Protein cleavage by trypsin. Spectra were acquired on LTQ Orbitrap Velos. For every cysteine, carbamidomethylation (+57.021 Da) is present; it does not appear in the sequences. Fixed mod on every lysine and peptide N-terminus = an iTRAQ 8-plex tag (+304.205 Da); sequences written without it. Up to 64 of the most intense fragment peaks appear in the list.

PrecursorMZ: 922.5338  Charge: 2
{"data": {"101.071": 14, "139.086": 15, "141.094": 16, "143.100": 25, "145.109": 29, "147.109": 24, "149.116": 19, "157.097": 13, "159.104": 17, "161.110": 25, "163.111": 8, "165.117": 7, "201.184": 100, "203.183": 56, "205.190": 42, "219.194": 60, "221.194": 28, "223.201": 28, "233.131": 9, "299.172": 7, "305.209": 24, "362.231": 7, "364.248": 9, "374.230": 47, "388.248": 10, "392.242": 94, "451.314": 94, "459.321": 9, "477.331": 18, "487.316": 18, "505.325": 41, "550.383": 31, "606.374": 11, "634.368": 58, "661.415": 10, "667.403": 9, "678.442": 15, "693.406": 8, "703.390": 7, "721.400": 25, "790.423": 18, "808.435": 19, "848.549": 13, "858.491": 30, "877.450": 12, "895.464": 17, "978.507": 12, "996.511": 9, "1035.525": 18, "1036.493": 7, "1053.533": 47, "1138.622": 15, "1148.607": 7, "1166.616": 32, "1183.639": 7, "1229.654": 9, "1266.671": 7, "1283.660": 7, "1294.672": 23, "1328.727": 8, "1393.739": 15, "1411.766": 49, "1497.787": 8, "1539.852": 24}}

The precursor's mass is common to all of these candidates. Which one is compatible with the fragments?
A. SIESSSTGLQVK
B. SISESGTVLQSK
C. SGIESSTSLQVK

The answer is A, SIESSSTGLQVK. Matched b and y ions: 15 for A, 6 for B and 8 for C.

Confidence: 99%
Peaks accounted for: 451.314 (y1) | 550.383 (y2) | 678.442 (y3) | 848.549 (y5) | 392.242 (b1) | 505.325 (b2) | 634.368 (b3) | 721.400 (b4) | 808.435 (b5) | 895.464 (b6) | 996.511 (b7) | 1053.533 (b8) | 1166.616 (b9) | 1294.672 (b10) | 1393.739 (b11) | 661.415 (y3-NH3) | 487.316 (b2-H2O) | 703.390 (b4-H2O) | 790.423 (b5-H2O) | 877.450 (b6-H2O) | 978.507 (b7-H2O) | 1035.525 (b8-H2O) | 1148.607 (b9-H2O) | 364.248 (a1) | 477.331 (a2) | 606.374 (a3) | 693.406 (a4) | 1138.622 (a9) | 1266.671 (a10) | 299.172 (internal GLQ) | 101.071 (Q immonium) | 305.209 (tag ion)